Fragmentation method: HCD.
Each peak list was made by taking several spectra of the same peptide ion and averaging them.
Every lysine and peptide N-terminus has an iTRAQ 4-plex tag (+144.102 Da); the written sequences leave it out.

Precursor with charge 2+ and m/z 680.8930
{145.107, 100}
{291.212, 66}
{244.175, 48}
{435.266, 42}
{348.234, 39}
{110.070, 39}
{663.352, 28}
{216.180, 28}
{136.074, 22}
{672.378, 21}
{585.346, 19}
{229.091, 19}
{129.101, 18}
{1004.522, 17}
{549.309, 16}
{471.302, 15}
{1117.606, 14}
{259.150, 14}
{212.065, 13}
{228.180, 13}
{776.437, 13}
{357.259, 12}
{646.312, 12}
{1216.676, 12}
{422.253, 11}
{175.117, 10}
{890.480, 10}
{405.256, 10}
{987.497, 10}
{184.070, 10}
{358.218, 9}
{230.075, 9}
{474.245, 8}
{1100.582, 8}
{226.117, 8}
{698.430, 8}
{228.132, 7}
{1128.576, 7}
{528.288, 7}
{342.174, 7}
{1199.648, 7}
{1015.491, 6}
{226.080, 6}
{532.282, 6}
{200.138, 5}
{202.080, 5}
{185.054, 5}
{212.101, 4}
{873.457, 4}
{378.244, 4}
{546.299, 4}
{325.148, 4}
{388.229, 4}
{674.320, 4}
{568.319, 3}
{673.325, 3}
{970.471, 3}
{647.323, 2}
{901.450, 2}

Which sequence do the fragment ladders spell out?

With m/z 680.8930 and charge 2+, the precursor has a neutral mass of 1359.771 Da.

The y ions, taken from the C-terminus, build up from water plus a proton (19.018):
y1 291.212: +272.194 = K(+144.10)
y2 348.234: +57.022 = G
y3 435.266: +87.032 = S
y4 549.309: +114.043 = N
y5 663.352: +114.043 = N
y6 776.437: +113.085 = L/I
y7 890.480: +114.043 = N
y8 1004.522: +114.042 = N
y9 1117.606: +113.084 = L/I
What remains between the final y ion and the whole peptide (MH+)? 243.17 = V with the terminal +144.10

Here is the b series, read from the N-terminus and starting from a proton (1.007):
b1 244.175: +243.168 = V with the terminal +144.10
b2 357.259: +113.084 = L/I
b3 471.302: +114.043 = N
b4 585.346: +114.044 = N
b5 698.430: +113.084 = L/I

The peptide matched here is VINNLNNSGK; its mass is calculated as 1359.771 Da. The masses do not tell L from I, so that choice is not read from the ladders.

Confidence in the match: secure
Assignments: intact tag = 145.107, int NS-H2O = 184.070, int IN-CO = 200.138, int NS = 202.080, a1 = 216.180, int IN = 228.132, int NN = 229.091, b1 = 244.175, y1 = 291.212, int INN = 342.174, y2 = 348.234, b2 = 357.259, y3 = 435.266, b3 = 471.302, y4-NH3 = 532.282, y4 = 549.309, b4-NH3 = 568.319, b4 = 585.346, y5 = 663.352, precursor-NH3^2 = 672.378, b5 = 698.430, y6 = 776.437, y7-NH3 = 873.457, y7 = 890.480, y8-NH3 = 987.497, y8 = 1004.522, y9-NH3 = 1100.582, y9 = 1117.606